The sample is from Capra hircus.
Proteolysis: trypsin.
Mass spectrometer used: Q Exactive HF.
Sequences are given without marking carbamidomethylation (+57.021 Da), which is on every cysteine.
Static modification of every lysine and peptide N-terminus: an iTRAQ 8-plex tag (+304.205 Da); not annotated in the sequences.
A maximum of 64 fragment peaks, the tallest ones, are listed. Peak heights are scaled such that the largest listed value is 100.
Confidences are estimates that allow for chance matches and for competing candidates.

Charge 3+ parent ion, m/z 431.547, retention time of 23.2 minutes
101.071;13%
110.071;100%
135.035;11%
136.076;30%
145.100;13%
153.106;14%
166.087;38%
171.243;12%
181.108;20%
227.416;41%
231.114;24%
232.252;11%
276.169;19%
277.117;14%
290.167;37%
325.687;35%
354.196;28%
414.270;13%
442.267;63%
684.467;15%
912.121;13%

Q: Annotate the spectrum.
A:
166.087: y1 +F
442.267: b1 +H
290.167: b2++ +H
325.687: b3++ +A
354.196: b4++ +G
277.117: y2-NH3
414.270: a1
101.071: imm(Q)
110.071: imm(H)
136.076: imm(Y)

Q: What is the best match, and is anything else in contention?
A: HHAGYEQF
How sure: 99%

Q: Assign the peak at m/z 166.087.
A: The peak at m/z 166.087 is y1: the last residue (F), charge 1+.

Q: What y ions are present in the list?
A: y1.